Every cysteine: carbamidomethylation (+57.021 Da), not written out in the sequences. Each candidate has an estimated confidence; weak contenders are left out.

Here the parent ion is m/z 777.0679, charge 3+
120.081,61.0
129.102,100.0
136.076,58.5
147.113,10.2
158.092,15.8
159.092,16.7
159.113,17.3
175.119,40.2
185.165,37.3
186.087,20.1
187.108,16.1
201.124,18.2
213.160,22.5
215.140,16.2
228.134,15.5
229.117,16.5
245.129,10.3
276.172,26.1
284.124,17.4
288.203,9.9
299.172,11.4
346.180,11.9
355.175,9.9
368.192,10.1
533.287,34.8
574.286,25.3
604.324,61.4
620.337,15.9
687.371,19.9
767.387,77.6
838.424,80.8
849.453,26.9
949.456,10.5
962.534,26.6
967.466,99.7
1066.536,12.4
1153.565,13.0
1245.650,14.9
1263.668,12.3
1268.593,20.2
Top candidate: FKPFTVEIVDSVEAYANMLR
Certainty: secure, 99%
Could also be: -
PTMs: none
Calculated mass: 2328.1824 Da
Mass error: -0.2 ppm
Backbone bonds with an ion: 13 of 19
Observed mass: 2328.182 Da
Stretches of unproven order: F1-K2, P3-E7, N17-M18
Peak annotations:
- Imm-F, 120.081
- Imm-Y, 136.076
- y1-NH3, 158.092
- SV-CO internal, 159.113
- y1, 175.119
- IV-CO internal, 185.165
- AN internal, 186.087
- SV internal, 187.108
- TV internal, 201.124
- IV internal, 213.160
- VE internal, 229.117
- PF internal, 245.129
- b2, 276.172
- y2, 288.203
- y4, 533.287
- PFTVE internal, 574.286
- y5, 604.324
- PFTVEI internal, 687.371
- y6, 767.387
- y7, 838.424
- b7, 849.453
- y8-H2O, 949.456
- b8, 962.534
- y8, 967.466
- y9, 1066.536
- y10, 1153.565
- b11-H2O, 1245.650
- b11, 1263.668
- y11, 1268.593

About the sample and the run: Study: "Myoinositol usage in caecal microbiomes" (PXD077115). The sample was taken from Gallus gallus. Digestion protease: trypsin. Run on Q Exactive HF, fragmented with HCD.